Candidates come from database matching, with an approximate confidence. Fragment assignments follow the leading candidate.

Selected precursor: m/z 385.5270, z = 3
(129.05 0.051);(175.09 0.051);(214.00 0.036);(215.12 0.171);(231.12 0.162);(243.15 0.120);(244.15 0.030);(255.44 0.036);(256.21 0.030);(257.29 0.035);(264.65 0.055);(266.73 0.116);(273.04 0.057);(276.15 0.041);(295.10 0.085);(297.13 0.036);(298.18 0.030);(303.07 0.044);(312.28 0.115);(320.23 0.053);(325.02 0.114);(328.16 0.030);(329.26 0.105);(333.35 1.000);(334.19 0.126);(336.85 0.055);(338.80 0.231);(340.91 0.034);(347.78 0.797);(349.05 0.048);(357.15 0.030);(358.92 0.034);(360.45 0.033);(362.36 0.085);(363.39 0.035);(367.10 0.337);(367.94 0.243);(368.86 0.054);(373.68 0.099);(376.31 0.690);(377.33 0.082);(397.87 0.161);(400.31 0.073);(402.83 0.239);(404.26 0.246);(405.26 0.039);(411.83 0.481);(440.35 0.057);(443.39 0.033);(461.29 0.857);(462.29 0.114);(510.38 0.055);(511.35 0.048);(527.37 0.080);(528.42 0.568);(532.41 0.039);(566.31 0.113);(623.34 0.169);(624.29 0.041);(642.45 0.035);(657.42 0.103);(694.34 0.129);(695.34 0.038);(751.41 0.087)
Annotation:
129.05 → b2
175.09 → y1
231.12 → y5(2+)
266.73 → y6(2+)
276.15 → y2
295.10 → y7(2+)
312.28 → b8(2+)
333.35 → y3
338.80 → b9-H2O(2+)
347.78 → b9(2+)
367.10 → b4 or b10-H2O(2+)
376.31 → b10(2+)
402.83 → b11-H2O(2+)
404.26 → y4
405.26 → y4 M+1
411.83 → b11(2+)
440.35 → b12(2+)
461.29 → y5
462.29 → y5 M+1
532.41 → y6
566.31 → b7
623.34 → b8
624.29 → b8 M+1
694.34 → b9
695.34 → b9 M+1
751.41 → b10
Possible sequences:
  AGHTAGAGAGAGTR [0.99]
Elemental formula: C45H75N19O17; Monoisotopic mass: 1153.5588 Da; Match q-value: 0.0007; Measured neutral mass: 1153.559 Da

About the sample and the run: The proteins were cleaved with trypsin. Setup: LTQ Orbitrap Velos, CID. The fragment scans are low resolution (about ±0.5 m/z).